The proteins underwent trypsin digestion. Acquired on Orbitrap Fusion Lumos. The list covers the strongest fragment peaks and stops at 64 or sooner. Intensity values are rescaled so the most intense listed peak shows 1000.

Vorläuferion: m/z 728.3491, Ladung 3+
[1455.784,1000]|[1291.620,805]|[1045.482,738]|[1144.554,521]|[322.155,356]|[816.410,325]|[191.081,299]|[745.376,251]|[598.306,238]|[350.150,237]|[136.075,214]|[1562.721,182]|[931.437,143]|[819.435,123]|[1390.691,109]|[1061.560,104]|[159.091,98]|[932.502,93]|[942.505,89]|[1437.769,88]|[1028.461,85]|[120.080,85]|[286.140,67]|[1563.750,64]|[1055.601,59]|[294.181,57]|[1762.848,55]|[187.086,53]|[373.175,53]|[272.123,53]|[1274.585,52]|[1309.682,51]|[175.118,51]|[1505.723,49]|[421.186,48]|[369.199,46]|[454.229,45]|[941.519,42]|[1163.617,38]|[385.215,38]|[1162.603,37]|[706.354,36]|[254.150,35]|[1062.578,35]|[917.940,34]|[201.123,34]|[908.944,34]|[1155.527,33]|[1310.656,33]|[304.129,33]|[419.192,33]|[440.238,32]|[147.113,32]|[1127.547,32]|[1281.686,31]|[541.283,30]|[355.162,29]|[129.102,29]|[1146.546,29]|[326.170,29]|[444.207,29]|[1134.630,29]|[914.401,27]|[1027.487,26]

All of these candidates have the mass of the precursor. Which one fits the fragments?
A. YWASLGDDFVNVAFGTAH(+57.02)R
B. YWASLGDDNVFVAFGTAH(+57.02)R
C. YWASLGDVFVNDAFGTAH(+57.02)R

C fits best. b and y ions matched: 13 for A, 13 for B and 17 for C.

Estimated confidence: probable, 90%
Fragment annotation: 1291.620 -> y11, 1045.482 -> y9, 1144.554 -> y10, 322.155 -> a2, 816.410 -> y7, 745.376 -> y6, 598.306 -> y5, 350.150 -> b2, 136.075 -> immonium Y, 1562.721 -> y14, 931.437 -> y8, 1390.691 -> y12, 159.091 -> immonium W, 1028.461 -> y9-NH3, 120.080 -> immonium F, 286.140 -> int. LGD, 1762.848 -> y16, 373.175 -> int. SLGD, 272.123 -> int. GDV, 1274.585 -> y11-NH3, 175.118 -> y1, 1505.723 -> y13, 421.186 -> b3, 369.199 -> y2, 201.123 -> int. SL, 908.944 -> y17-NH3++, 419.192 -> int. GDVF, 440.238 -> y3, 541.283 -> y4